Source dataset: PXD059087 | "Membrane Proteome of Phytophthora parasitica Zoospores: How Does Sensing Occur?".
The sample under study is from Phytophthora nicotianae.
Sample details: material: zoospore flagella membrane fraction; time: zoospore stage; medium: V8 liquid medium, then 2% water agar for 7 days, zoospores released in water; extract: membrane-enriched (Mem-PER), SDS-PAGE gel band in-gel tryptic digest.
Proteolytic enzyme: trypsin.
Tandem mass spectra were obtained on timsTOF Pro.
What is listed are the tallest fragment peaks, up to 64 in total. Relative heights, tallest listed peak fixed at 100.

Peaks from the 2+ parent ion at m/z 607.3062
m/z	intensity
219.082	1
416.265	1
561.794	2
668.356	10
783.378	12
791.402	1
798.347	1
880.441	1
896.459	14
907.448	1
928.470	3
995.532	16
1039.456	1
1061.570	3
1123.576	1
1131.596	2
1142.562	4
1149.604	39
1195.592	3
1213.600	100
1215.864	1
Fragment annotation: 416.27 = y3 +LQR | 668.36 = y5 +HD | 783.38 = y6 +D | 896.46 = y7 +L | 995.53 = y8 +V | 1142.56 = y9 +M[Oxidation] | 219.08 = b2 +AM[Oxidation] | 798.35 = b7 | 1213.60 = p
Best match: AM[Oxidation]VLDHDLQR [0.99]
Elemental formula: C50H84N16O17S
Calculated mass: 1212.5921 Da
Precursor error: +4.7 ppm